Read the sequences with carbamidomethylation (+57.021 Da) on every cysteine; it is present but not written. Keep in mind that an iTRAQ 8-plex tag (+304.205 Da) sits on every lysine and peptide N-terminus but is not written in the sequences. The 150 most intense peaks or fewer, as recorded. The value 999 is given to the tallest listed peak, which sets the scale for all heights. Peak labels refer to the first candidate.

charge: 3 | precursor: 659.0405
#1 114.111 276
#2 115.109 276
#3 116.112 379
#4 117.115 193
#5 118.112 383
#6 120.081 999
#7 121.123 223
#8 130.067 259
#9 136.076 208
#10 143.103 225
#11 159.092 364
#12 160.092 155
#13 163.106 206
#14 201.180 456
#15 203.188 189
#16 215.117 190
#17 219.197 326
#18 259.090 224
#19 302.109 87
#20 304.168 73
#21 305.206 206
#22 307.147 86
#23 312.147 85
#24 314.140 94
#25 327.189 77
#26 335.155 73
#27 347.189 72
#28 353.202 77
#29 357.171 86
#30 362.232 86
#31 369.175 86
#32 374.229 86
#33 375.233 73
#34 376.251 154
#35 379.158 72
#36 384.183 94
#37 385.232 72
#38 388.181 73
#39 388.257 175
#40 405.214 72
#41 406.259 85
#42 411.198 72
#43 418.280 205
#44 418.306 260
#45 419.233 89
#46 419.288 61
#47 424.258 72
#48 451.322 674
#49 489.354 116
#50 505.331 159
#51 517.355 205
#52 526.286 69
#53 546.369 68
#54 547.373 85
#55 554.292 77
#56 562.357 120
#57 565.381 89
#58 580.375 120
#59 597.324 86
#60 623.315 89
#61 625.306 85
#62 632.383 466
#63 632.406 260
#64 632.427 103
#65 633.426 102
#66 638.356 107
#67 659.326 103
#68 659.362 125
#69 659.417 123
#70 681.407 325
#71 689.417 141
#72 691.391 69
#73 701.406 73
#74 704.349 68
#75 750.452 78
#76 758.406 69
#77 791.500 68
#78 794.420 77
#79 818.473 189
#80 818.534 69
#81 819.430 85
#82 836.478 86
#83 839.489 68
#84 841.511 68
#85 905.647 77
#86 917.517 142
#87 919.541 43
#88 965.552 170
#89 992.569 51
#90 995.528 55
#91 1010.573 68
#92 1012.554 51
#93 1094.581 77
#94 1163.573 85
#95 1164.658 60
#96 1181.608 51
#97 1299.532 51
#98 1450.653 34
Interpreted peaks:
451.322: y1
681.407: y3
1010.573: y6
517.355: b2
632.383: b3
818.473: b4
965.552: b5
1094.581: b6
1181.608: b7
562.357: y2-18
992.569: y6-18
159.092: imm. W
114.111: reporter ion
115.109: reporter ion
116.112: reporter ion
117.115: reporter ion
118.112: reporter ion
121.123: reporter ion
Proposed peptide: LVDWFESLTEK (confidence 99%)
Monoisotopic mass: 1974.0924 Da
Precursor mass error: +3.7 ppm
Cleavages seen: 8 of 10
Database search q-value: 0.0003
Order taken from the database: L1-V2, T9-E10

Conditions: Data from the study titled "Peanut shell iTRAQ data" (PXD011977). The analysed material came from Arachis hypogaea. Recorded for this sample: run type: fraction series; material: shell; extract: high-pH reversed-phase peptide fraction; itraq channels: mixed treatment conditions. Digestion protease: trypsin. MS/MS acquired on TripleTOF 5600.